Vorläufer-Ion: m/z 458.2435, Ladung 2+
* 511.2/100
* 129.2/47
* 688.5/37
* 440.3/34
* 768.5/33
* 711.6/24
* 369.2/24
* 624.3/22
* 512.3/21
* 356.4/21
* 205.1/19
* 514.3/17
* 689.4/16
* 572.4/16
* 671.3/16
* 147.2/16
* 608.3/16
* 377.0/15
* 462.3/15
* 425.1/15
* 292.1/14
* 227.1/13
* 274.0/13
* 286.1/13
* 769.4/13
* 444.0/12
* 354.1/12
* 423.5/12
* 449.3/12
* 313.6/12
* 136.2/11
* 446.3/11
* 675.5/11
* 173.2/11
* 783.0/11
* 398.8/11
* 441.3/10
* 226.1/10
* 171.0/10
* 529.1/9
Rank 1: FGSIAAHGR [0.99]
Calculated mass: 914.4722 Da
Precursor mass error: +0.2 ppm
Bond coverage: 6 of 8
Identified fragments:
mz,ion
205.1,b2
274.0,b3-H2O
292.1,b3
356.4,y7 2+
369.2,y3
440.3,y4
441.3,y4 isotope
449.3,prec-H2O 2+
511.2,y5
512.3,y5 isotope
624.3,y6
711.6,y7
768.5,y8
769.4,y8 isotope

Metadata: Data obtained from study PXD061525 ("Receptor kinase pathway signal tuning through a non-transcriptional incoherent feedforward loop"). Species: Arabidopsis thaliana. Sample conditions: treatment: CLE45 peptide; material: roots; dose: 20 nM; time: 3 h treatment; extract: anti-GFP immunoprecipitate, gel lane 15-250 kDa. Cleavage enzyme: trypsin. Instrument used: Orbitrap Fusion. Fragments were measured at unit resolution, so match them within 0.5 m/z.